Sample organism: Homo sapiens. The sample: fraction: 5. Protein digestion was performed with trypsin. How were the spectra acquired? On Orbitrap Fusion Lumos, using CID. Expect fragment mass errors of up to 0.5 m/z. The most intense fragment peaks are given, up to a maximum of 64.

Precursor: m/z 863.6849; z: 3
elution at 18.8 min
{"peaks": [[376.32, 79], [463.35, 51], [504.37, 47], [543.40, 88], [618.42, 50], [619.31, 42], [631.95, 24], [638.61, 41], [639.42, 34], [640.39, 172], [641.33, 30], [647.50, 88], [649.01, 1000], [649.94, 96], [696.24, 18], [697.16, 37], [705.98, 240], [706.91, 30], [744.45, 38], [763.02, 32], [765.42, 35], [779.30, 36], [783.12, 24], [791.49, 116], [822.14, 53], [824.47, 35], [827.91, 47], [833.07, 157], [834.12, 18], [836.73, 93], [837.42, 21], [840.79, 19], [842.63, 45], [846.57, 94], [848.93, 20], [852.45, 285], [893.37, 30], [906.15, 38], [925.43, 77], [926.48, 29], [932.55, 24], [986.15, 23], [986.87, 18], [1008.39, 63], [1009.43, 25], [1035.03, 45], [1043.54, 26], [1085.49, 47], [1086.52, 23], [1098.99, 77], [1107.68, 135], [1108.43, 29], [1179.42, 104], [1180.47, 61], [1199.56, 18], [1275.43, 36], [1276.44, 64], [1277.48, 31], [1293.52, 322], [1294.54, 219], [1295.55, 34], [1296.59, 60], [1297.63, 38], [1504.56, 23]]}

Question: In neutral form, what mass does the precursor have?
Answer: By the relation M = (m/z − 1.00728) × 3, M is 2588.033 Da.

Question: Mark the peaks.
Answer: y1 +K[+229.1629] at 376.32, y2 +Q at 504.37, y3 +N at 618.42, y4 +M[+15.9949] at 765.42, y5 +C[+57.0215] at 925.43, y5²⁺ at 463.35, y6 +C[+57.0215] at 1085.49, y6²⁺ at 543.40, y7 +N at 1199.56, y8 +P at 1296.59, y8²⁺ at 649.01, y9²⁺ +N at 705.98, y10²⁺ +N at 763.02, y11²⁺ +G at 791.49, y12²⁺ +D at 848.93, y14²⁺ +GG at 906.15, b5 at 779.30, b7 +GG at 893.37, b8 +D at 1008.39, b10 +GN at 1179.42, b11 +N at 1293.52, b11²⁺ at 647.50, b13 +PN at 1504.56, b14²⁺ +C[+57.0215] at 833.07, b17²⁺ +C[+57.0215]M[+15.9949]N at 1043.54, b18²⁺ +Q at 1107.68, b11-NH3 at 1276.44, y5 13C at 926.48, b8 13C at 1009.43, y6 13C at 1086.52, b10 13C at 1180.47, b11-NH3 13C at 1277.48, b11 13C at 1294.54, y8 13C at 1297.63

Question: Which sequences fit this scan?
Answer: [+229.1629]-DGGC[+57.0215]C[+57.0215]GGDGNNPNC[+57.0215]C[+57.0215]M[+15.9949]NQK[+229.1629] (very strong)

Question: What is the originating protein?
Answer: Xanthine dehydrogenase/oxidase (XDH, P47989), residues 166 to 184.

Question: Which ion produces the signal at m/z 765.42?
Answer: The peak at m/z 765.42 is the ion y4, which here means the last 4 residues (MNQK), charge 1+.

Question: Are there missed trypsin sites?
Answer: It has none.

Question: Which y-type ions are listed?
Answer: y1, y2, y3, y4, y5, y6, y7, y8, y9, y10, y11, y12 and y14.